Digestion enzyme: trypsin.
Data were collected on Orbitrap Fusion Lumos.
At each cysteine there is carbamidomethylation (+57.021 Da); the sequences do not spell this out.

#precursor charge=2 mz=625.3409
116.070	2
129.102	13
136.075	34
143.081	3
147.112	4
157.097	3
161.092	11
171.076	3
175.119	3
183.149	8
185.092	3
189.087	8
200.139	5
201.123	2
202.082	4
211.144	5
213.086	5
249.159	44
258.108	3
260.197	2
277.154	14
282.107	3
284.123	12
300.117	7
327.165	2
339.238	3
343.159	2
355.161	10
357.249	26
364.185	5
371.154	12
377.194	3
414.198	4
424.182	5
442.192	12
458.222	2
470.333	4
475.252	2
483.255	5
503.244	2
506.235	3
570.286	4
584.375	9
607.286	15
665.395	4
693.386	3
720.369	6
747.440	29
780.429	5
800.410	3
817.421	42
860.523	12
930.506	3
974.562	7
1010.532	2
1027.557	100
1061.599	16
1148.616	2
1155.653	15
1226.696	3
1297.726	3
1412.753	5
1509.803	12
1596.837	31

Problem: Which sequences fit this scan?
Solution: TSSNLYNLPLK (near certain)

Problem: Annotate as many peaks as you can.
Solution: 129.102: y(1)-H2O, 136.075: Y immonium, 147.112: y(1), 161.092: a(2), 171.076: b(2)-H2O, 189.087: b(2), 258.108: b(3)-H2O, 260.197: y(2), 339.238: y(3)-H2O, 357.249: y(3), 470.333: y(4), 475.252: a(5), 503.244: b(5), 584.375: y(5), 747.440: y(6), 860.523: y(7), 974.562: y(8), 1061.599: y(9)

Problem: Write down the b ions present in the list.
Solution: b2 and b5.